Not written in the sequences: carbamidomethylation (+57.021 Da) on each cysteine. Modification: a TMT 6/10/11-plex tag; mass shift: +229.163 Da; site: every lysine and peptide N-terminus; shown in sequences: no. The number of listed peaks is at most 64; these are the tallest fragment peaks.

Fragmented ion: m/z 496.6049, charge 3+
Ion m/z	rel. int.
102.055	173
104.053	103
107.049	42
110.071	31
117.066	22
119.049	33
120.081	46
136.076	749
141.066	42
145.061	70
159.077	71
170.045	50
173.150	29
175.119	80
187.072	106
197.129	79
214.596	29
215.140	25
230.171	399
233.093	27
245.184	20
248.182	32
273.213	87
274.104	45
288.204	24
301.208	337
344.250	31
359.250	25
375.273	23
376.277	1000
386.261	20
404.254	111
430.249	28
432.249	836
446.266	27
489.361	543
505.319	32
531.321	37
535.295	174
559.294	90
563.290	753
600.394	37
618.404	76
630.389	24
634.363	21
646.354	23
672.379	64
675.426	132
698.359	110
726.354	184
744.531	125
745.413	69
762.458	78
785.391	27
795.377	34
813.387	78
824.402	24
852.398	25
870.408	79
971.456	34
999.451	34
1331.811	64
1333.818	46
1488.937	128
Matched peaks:
ion	m/z
y1 +K	376.277
y2 +L	489.361
y2^2	245.184
y3 +E	618.404
y4 +G	675.426
y5 +S	762.458
b1 +A	301.208
b2 +M	432.249
b3 +M	563.290
b4 +Y	726.354
b5 +S	813.387
b6 +G	870.408
b7 +E	999.451
y1-17	359.250
y3-18	600.394
b5-18	795.377
b6-18	852.398
a1	273.213
a2	404.254
a3	535.295
a4	698.359
a5	785.391
a7	971.456
int SG-28	117.066
int SG	145.061
int GE-28	159.077
int GE	187.072
int SGE	274.104
immonium E	102.055
immonium M	104.053
immonium Y	136.076
intact tag	230.171
Ranking:
1. AMMYSGELK 99%
Molecular formula: C60[13C]8H112N12[15N]2O18S2; Precursor error: -0.1 ppm; Intensity explained: 82%; Source protein: Inosine-5'-monophosphate dehydrogenase 2 (IMPDH2, P12268); Taxon: Homo sapiens; Precursor neutral mass: 1486.793 Da

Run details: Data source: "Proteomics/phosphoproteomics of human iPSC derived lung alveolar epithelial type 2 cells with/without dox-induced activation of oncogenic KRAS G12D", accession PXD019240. The sample analysed here came from Homo sapiens. Conditions of this sample: strain: iPSC line with NKX2-1 GFP and SFTPC tdTomato reporters; material: iPSC-derived alveolar epithelial type 2 cells; genotype: doxycycline-inducible KRAS G12D in AAVS1; extract: whole proteome; tmt mix: doxycycline vs vehicle. Enzyme: trypsin. The mass spectrometer was Q Exactive HF-X. Peaks come from MaxQuant's processed lists, in which most multiply charged fragments are given as 1+.